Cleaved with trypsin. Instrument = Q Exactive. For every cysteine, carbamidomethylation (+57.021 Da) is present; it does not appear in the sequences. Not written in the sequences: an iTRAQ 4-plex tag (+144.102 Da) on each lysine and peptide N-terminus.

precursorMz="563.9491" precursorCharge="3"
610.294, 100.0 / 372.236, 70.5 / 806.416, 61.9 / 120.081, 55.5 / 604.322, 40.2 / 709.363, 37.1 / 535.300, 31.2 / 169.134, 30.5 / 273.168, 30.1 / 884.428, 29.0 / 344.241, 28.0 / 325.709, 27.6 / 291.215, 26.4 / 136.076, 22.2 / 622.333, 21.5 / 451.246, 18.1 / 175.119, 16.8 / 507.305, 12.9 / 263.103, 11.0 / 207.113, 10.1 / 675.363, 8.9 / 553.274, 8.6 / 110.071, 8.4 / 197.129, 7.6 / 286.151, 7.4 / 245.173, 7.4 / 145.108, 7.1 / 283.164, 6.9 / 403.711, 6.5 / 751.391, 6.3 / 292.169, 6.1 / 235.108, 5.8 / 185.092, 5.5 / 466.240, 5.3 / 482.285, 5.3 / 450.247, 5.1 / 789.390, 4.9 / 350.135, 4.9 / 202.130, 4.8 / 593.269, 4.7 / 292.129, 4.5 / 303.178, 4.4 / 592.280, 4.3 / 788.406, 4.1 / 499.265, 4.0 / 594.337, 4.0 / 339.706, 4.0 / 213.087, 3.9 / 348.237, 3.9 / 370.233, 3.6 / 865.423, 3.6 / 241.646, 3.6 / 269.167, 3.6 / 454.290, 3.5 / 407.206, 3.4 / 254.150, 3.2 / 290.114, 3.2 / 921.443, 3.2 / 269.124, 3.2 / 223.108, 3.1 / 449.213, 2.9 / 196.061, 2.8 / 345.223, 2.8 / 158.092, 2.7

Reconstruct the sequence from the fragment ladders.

The precursor's neutral mass is 1688.825 Da, given m/z 563.9491 and charge 3+.

y fragments, read from the C-terminus, starting with one water and one proton (19.018):
y1 175.119: +156.101 = R
y2 303.178: +128.059 = Q
y3 466.240: +163.062 = Y
y4 553.274: +87.034 = S
y5 610.294: +57.020 = G
y6 709.363: +99.069 = V
y7 806.416: +97.053 = P
y8 921.443: +115.027 = D
What remains between the final y ion and the whole peptide (MH+)? 768.39 = a gap (residues unknown)

b ladder, starting at 1.007 for a proton, read from the N-terminus:
b1 202.130: +201.123 = G with the terminal +144.10
b2 273.168: +71.038 = A
b3 372.236: +99.068 = V
b4 535.300: +163.064 = Y
b5 622.333: +87.033 = S
b7 884.428: +262.095 = a gap, perhaps D + F, or M + M

From b 622.333, y 921.443 and the neutral mass: 147.06 = F

Matched to GAVYSFDPVGSYQR, 1688.828 Da calc.

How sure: 99%
Peak assignments: 610.294 (y5), 372.236 (b3), 806.416 (y7), 120.081 (Imm-F), 604.322 (b5-H2O), 709.363 (y6), 535.300 (b4), 169.134 (int. PV-CO), 273.168 (b2), 884.428 (b7), 344.241 (a3), 136.076 (Imm-Y), 622.333 (b5), 175.119 (y1), 507.305 (a4), 263.103 (int. FD), 207.113 (int. SF-CO), 553.274 (y4), 197.129 (int. PV), 286.151 (y2-NH3), 245.173 (a2), 145.108 (whole tag), 403.711 (y7^2), 751.391 (b6-H2O), 235.108 (int. SF), 185.092 (int. DP-CO), 466.240 (y3), 789.390 (y7-NH3), 350.135 (int. SFD), 202.130 (b1), 593.269 (y5-NH3), 292.129 (int. YQ), 303.178 (y2), 592.280 (y5-H2O), 788.406 (y7-H2O), 594.337 (a5), 213.087 (int. DP), 254.150 (int. PVG), 921.443 (y8), 449.213 (y3-NH3), 158.092 (y1-NH3)